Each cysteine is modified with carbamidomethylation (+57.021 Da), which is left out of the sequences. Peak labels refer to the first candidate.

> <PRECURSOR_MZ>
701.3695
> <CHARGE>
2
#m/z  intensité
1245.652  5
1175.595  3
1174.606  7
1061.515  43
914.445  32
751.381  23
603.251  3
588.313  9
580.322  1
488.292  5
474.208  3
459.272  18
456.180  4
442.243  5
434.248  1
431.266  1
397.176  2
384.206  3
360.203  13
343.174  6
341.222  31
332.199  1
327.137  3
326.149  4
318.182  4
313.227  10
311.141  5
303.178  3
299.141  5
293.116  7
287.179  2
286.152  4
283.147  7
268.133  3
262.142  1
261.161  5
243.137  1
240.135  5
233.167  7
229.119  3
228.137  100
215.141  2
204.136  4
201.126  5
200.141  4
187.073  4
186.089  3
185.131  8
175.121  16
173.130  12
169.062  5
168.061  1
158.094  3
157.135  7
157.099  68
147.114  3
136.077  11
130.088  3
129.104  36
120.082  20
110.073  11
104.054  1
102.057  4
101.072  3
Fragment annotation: none made
What it could be: no reliable match
Observed mass: 1400.724 Da

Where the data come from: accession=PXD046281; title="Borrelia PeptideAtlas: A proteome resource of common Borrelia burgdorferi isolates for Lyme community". The sample material stems from Borreliella burgdorferi. Sample conditions: strain: B31; time: stationary phase; method: Q Exactive.